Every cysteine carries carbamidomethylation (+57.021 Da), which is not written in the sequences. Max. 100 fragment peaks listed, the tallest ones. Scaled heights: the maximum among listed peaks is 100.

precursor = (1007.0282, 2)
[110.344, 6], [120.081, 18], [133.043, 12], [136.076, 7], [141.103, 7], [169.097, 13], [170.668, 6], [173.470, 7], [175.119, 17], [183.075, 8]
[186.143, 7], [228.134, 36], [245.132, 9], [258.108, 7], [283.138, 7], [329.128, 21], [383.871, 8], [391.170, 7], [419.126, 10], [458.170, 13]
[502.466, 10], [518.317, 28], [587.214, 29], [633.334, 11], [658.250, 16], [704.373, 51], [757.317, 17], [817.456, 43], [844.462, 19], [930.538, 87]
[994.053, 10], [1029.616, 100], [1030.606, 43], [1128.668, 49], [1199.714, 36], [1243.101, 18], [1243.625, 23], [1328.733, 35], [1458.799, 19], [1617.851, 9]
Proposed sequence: INPACEEAVVILADLMVR
Chance of being right: 0.99
Other possibilities: nothing close
Formula: C87H149N23O27S2 | Monoisotopic mass: 2012.0435 Da | Intensity explained: 68% | Cleavages seen: 11 of 17 | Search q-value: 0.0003
Marked peaks: 133.043 imm(C(cam)) | 141.103 internal PA-CO | 169.097 internal PA | 175.119 y1 | 228.134 b2 | 245.132 internal LM | 283.138 internal NPA | 329.128 internal PAC | 458.170 internal PACE | 518.317 y4 | 587.214 internal PACEE | 633.334 y5 | 658.250 internal PACEEA | 704.373 y6 | 817.456 y7 | 930.538 y8 | 1029.616 y9 | 1128.668 y10 | 1199.714 y11 | 1617.851 y14

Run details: The sample originates from Trypanosoma brucei. Experimental condition: material: cells; time: bloodstream form. Peptides were generated by digestion with trypsin. The spectra were recorded on Q Exactive. Processing: isotope clusters collapsed and converted to charge 1; other peaks left as measured.